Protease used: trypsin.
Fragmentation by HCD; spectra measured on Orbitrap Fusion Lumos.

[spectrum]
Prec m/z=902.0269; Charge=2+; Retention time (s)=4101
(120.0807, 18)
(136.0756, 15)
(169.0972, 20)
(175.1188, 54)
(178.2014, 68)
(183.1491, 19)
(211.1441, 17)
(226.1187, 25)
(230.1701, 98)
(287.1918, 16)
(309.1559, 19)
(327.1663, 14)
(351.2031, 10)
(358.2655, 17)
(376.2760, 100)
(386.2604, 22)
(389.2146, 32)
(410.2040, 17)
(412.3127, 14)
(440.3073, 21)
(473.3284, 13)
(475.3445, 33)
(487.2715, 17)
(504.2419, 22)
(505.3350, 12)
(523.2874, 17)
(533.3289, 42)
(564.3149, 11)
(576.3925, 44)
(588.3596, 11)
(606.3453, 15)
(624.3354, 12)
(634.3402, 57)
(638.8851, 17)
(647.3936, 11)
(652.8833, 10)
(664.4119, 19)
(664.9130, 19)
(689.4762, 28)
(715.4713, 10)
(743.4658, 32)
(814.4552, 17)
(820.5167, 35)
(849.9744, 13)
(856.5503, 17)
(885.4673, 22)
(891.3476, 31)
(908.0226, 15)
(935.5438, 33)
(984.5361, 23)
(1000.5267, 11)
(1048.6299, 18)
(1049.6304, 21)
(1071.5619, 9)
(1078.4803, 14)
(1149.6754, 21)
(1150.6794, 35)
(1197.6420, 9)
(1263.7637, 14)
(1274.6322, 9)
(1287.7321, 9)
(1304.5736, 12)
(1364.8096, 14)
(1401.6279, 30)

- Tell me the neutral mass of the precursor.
  1802.039 Da = 2 × (m/z − 1.00728).

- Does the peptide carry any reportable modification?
  Yes, it has a TMT 6/10/11-plex tag on K15.

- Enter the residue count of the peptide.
  Number of residues: 15.

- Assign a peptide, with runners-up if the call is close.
  IPAGTTLTLDMLTVK[+229.1629]
Confidence: almost certain

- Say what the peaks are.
  183.1491 = a2+, 211.1441 = b2+, 226.1187 = PAG internal, 230.1701 = intact tag, 327.1663 = PAGT internal, 358.2655 = y1-H2O+, 376.2760 = y1+, 475.3445 = y2+, 523.2874 = b6-H2O+, 576.3925 = y3+, 689.4762 = y4+, 820.5167 = y5+, 935.5438 = y6+, 1048.6299 = y7+, 1049.6304 = y7+ iso1, 1149.6754 = y8+